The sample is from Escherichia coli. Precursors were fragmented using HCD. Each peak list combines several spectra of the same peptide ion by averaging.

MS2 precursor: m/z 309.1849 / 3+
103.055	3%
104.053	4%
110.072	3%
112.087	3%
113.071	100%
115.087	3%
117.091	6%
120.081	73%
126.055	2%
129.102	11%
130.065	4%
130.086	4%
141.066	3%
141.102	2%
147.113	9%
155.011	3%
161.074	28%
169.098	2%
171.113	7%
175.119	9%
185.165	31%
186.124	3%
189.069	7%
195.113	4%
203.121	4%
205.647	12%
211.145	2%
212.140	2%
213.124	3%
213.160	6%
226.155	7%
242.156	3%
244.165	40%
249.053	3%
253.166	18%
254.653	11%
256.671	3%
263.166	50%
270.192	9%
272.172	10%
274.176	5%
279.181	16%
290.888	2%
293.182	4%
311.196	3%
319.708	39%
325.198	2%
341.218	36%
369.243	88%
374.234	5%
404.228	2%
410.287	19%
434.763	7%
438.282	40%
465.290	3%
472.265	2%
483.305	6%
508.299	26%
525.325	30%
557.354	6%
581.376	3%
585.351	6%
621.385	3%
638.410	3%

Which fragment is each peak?
104.053 -> immonium M | 112.087 -> immonium R-NH3 | 161.074 -> a2 | 175.119 -> y1 | 189.069 -> b2 | 254.653 -> y4-NH3++ | 263.166 -> y4++ | 272.172 -> y2 | 311.196 -> y5-NH3++ | 319.708 -> y5++ | 369.243 -> y6++ | 434.763 -> y7++ | 508.299 -> y4-NH3 | 525.325 -> y4 | 621.385 -> y5-NH3 | 638.410 -> y5

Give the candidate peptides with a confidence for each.
GMVLPRPR
How sure: 99%

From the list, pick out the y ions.
y1, y2, y4, y5, y6 and y7.